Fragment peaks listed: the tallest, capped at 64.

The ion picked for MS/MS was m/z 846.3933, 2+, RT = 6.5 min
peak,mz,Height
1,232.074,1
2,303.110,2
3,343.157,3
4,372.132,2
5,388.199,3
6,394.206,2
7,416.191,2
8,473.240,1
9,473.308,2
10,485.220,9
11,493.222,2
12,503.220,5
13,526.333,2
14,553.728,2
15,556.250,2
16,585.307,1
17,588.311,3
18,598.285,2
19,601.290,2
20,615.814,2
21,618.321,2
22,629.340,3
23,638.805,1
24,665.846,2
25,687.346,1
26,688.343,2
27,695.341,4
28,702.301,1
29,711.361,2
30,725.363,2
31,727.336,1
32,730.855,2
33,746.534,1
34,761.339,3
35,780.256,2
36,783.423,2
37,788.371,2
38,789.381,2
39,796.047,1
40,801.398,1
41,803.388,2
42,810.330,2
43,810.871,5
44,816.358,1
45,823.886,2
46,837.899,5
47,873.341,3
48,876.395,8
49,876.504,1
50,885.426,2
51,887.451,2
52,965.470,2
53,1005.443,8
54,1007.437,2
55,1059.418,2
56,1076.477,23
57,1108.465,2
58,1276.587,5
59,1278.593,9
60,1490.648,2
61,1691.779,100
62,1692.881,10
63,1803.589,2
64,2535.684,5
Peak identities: b2 232.074; b3 303.110; a4 388.199; b4 416.191; y4 473.240; b5-H2O 485.220; b5 503.220; y5 629.340; y11++ 638.805; b7 687.346; y12++ 695.341; y13++ 730.855; y6 789.381; y14++ 810.871; parent-NH3++ 837.899; y7 876.395; b9-H2O 885.426; y8 1005.443; y9 1076.477; y11 1276.587; parent 1691.779
Plausible peptides:
- AC[+57.0215]ALSIAESC[+57.0215]RPGD[+57.0215]K, more likely than not, 70%
Neutral mass: 1690.772 Da

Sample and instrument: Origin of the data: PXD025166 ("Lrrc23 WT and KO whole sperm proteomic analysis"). The sample derives from Mus musculus. Sample conditions: material: sperm; genotype: wild type; extract: urea lysate, trypsin digest. Digestion was done with trypsin. Measured on timsTOF Pro.